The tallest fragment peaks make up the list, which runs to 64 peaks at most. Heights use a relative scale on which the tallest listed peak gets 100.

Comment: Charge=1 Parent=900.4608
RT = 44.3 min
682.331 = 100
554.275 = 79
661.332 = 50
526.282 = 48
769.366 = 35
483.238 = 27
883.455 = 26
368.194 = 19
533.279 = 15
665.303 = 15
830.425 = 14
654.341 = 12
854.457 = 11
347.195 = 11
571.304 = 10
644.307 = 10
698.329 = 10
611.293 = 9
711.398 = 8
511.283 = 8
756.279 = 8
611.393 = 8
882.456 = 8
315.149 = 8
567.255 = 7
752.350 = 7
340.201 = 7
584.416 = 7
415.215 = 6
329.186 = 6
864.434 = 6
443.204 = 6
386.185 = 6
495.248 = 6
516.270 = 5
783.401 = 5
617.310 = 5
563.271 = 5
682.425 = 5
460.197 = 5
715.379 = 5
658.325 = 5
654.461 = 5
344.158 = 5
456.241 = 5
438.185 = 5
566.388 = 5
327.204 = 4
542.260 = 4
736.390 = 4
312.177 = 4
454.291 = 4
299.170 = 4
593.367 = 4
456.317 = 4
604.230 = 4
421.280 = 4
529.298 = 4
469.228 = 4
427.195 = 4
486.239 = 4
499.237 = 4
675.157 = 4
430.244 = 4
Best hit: APAAGWQSL
Estimated confidence: secure, 99%
Close rivals: none
Formula: C41H61N11O12
Calculated mass: 899.4501 Da
Precursor mass error: +3.8 ppm
Matched intensity: 63%
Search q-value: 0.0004
Protein: Trinucleotide repeat-containing gene 6B protein (TNRC6B, Q9UPQ9)
Protein's organism: Homo sapiens
Observed mass: 899.454 Da
Fragment matches: [(347.195, "y3+"), (533.279, "y4+"), (661.332, "y6+"), (368.194, "b5+"), (554.275, "b6+"), (682.331, "b7+"), (769.366, "b8+"), (329.186, "y3-H2O+"), (644.307, "y6-NH3+"), (665.303, "b7-NH3+"), (340.201, "a5+"), (526.282, "a6+"), (654.341, "a7+"), (882.456, "p-H2O+"), (315.149, "internal-WQ"), (386.185, "internal-AAGW"), (443.204, "internal-AGWQ"), (483.238, "internal-PAAGW"), (611.293, "internal-PAAGWQ")]

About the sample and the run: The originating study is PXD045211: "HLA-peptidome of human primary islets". The sample derives from Homo sapiens. Sample conditions: material: pancreatic islets; clinical group: non-diabetic donor; treatment: none (untreated); extract: HLA class I-bound peptides (W6/32 immunoprecipitation). Note that the peptides were measured with no protease digestion. Data acquired on timsTOF SCP.